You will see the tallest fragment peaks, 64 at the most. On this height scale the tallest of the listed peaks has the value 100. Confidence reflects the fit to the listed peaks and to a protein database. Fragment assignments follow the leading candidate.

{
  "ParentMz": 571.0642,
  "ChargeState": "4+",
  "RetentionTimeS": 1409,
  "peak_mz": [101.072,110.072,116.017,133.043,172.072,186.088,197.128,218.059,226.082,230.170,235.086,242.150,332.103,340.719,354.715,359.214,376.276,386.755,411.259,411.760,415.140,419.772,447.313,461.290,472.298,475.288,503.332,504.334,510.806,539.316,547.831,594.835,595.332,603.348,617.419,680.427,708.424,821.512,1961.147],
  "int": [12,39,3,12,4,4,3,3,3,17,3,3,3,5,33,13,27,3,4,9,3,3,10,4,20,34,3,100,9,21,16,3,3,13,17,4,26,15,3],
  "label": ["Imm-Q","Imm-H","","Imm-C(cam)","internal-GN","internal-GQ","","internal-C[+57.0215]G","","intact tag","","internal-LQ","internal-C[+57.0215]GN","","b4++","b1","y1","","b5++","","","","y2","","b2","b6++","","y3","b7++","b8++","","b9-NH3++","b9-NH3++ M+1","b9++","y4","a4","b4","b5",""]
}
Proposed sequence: [+229.1629]-EIVHLQAGQC[+57.0215]GNQIGAK[+229.1629], low / [+229.1629]-EIVHIQAGQC[+57.0215]GNQIGAK[+229.1629], low
These differ only by I and L, which have the same mass.

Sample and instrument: Sample species: Danio rerio. Tissue homogenized in urea/thiourea/CHAPS/TEAB; TCEP reduction, iodoacetamide alkylation, overnight trypsin digestion; TMT-6plex labelling and pooling; nanoLC gradient 5–95% acetonitrile, data-dependent acquisition on Q Exactive. Digestion protease: trypsin. The instrument in this experiment was Q Exactive.